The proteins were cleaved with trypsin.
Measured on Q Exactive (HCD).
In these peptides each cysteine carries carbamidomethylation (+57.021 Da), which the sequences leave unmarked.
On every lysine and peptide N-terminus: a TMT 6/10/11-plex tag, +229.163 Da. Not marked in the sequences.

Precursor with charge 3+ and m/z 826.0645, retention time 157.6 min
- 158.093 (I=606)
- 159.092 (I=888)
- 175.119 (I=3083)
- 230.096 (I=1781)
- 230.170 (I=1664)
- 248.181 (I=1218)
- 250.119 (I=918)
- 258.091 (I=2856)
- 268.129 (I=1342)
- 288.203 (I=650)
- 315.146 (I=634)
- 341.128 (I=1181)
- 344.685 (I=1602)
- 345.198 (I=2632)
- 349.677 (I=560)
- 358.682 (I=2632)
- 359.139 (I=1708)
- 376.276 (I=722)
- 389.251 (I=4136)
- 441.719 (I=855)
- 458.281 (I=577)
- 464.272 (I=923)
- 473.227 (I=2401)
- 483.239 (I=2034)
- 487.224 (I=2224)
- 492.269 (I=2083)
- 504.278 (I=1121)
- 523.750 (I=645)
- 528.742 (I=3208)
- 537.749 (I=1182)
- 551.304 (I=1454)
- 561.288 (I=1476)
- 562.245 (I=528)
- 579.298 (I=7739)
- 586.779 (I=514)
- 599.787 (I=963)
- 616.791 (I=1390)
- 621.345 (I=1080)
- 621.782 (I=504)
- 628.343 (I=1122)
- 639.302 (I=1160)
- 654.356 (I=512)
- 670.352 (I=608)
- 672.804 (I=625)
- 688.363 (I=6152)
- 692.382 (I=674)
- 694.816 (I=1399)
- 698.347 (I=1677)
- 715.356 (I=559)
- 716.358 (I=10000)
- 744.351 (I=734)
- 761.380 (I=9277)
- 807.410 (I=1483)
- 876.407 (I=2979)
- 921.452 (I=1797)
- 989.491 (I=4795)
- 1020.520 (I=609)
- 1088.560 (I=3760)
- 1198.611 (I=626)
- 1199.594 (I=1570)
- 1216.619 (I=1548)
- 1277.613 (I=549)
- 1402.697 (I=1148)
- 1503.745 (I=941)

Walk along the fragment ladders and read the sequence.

The precursor is at m/z 826.0645, its charge is 3+, and its neutral mass is 2475.172 Da.

y fragments, read from the C-terminus, starting with one water and one proton (19.018):
y1 175.119: +156.101 = R
y2 288.203: +113.084 = L/I
y3 389.251: +101.048 = T
y4 504.278: +115.027 = D
y ion 761.380: +257.102 = perhaps A + W, or C(+57.02) + P, or E + Q (order unknown)
y ion 876.407: +115.027 = D
y ion 989.491: +113.084 = L/I
y ion 1088.560: +99.069 = V
y ion 1216.619: +128.059 = Q
y ion 1402.697: +186.078 = W
y ion 1503.745: +101.048 = T
Taking the last y ion from MH+ leaves 972.43 = an unassigned stretch

Starting from a proton (1.007), the b series reads from the N-terminus:
b1 345.198: +344.191 = D with the terminal +229.16
b2 492.269: +147.071 = F
b3 579.298: +87.029 = S
b4 716.358: +137.060 = H

The complement of y 1503.745 lies 257.08 from b 716.358: perhaps C(+57.02) + P, or E + Q (order unknown)

The steps fix DFSH<257.08>TWQVLD<257.102>DTLR, where a mass stands for residues that they leave open. Read L as L or I.

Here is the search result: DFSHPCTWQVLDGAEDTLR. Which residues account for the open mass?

PC[+57.0215] accounts for the 257.08 gap (calc. 257.083).
GAE accounts for the 257.102 gap (calc. 257.101).
Calculated mass 2475.169 Da; observed 2475.172 Da.

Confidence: 99%
Fragment matches: y(1) = 175.119; y(2) = 288.203; y(3) = 389.251; y(4) = 504.278; y(7) = 761.380; y(8) = 876.407; y(9) = 989.491; y(10) = 1088.560; y(11) = 1216.619; y(12) = 1402.697; y(13) = 1503.745; b(1) = 345.198; b(2) = 492.269; b(3) = 579.298; b(4) = 716.358; b(4)(2+) = 358.682; b(6)(2+) = 487.224; b(7)(2+) = 537.749; b(9)(2+) = 694.816; b(10)(2+) = 744.351; y(1)-NH3 = 158.093; y(11)-H2O = 1198.611; y(11)-NH3 = 1199.594; b(3)-H2O = 561.288; b(4)-H2O = 698.347; b(4)-H2O(2+) = 349.677; b(7)-H2O(2+) = 528.742; b(8)-H2O(2+) = 621.782; a(2) = 464.272; a(3) = 551.304; a(4) = 688.363; internal-PC-CO = 230.096; internal-PC = 258.091; internal-WQ = 315.146; internal-PCT-H2O = 341.128; internal-PCT = 359.139; W immonium = 159.092; whole tag = 230.170